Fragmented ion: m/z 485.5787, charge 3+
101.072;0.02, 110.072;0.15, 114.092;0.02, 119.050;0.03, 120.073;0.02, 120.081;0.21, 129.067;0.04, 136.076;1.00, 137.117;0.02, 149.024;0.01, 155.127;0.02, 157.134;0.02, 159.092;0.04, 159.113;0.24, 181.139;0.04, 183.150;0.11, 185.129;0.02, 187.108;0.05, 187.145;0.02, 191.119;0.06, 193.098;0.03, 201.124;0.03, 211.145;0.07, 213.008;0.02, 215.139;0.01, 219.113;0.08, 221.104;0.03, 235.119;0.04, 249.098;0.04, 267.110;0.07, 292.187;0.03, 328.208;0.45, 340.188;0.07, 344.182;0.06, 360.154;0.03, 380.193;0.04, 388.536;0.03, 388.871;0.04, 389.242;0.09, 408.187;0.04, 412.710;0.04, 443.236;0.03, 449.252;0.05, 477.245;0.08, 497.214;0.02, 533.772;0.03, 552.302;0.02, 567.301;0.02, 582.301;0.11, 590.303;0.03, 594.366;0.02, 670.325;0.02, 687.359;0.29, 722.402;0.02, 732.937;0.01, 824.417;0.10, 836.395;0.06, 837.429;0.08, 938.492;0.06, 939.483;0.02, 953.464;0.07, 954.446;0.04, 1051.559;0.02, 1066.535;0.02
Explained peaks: 181.139 -> y1; 328.208 -> y2; 443.236 -> y3; 590.303 -> y4; 687.359 -> y5; 344.182 -> y5 2+; 824.417 -> y6; 412.710 -> y6 2+; 953.464 -> y7; 1066.535 -> y8; 533.772 -> y8 2+; 582.301 -> y9 2+; 388.536 -> y9 3+; 129.067 -> b2; 670.325 -> y5-NH3; 101.072 -> a2; 183.150 -> int PL-CO; 211.145 -> int PL; 235.119 -> int HP; 249.098 -> int EH-H2O; 267.110 -> int EH; 340.188 -> int PLE; 360.154 -> int PFD; 380.193 -> int LEH; 477.245 -> int PLEH; 497.214 -> int HPFD; 110.072 -> immonium H; 120.081 -> immonium F; 136.076 -> immonium Y; 388.871 -> y9 3+ isotope
Top candidate: AGYPLEHPFDFR(+6) [very high, 99%]
Chemical formula: C63[13C]6H93N17O18 | Calculated monoisotopic mass: 1453.7086 Da | Precursor error: +3.9 ppm | Explained intensity: 71% | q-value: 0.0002 | Source protein: Sphingosine-1-phosphate lyase 1 (SGPL1, O95470) | Location: 329-340 | Taxon: Homo sapiens | Observed mass: 1453.714 Da

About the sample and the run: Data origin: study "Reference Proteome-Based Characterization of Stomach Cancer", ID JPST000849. The analysed material came from Homo sapiens. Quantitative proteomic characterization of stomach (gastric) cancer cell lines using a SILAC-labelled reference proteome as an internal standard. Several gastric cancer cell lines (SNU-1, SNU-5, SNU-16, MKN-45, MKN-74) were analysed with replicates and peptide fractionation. Sample details: strain: SNU-16; material: cells; health: stomach cancer; fraction: fraction 6. The proteins were cleaved with trypsin. Instrument = Q Exactive; fragmentation = HCD.